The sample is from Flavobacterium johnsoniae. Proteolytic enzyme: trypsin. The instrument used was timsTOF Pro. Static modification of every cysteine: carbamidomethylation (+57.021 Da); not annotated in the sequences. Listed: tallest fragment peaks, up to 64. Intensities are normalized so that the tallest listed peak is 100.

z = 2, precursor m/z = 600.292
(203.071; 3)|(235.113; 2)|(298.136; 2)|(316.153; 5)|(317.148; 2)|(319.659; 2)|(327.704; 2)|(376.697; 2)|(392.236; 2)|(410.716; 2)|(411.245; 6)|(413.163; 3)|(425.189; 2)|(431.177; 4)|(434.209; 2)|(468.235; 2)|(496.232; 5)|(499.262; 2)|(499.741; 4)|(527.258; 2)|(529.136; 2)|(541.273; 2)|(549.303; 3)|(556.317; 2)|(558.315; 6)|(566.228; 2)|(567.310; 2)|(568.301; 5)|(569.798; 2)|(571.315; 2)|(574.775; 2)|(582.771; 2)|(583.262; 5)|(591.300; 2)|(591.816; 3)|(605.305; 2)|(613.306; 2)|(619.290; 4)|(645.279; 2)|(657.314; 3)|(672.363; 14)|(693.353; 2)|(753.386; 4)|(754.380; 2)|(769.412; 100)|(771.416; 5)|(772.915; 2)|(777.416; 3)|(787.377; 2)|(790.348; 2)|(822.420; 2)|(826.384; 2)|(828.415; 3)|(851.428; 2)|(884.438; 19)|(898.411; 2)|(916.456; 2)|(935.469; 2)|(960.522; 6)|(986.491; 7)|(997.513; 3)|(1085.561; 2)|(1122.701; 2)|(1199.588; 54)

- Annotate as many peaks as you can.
  * 411.245 = y3
* 558.315 = y4
* 672.363 = y5
* 769.412 = y6
* 884.438 = y7
* 997.513 = y8
* 499.262 = y8++
* 316.153 = b3
* 431.177 = b4
* 376.697 = y6-NH3++
* 434.209 = y7-NH3++
* 298.136 = b3-H2O
* 413.163 = b4-H2O
* 591.300 = precursor-H2O++
* 1199.588 = precursor
* 496.232 = internal-PNFH

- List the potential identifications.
  * SDLDPNFHVR: 0.99

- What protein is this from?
  Thioesterase (BKM63_14085, A0A1J7CPR0), residues 13 to 22; the same sequence is also encoded elsewhere (other genes: 1).

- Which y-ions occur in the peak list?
  y3, y4, y5, y6, y7 and y8.

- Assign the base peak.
  At m/z 769.412 the ion is y6, which denotes the last 6 residues (PNFHVR), charge 1+.

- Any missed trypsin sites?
  There are none.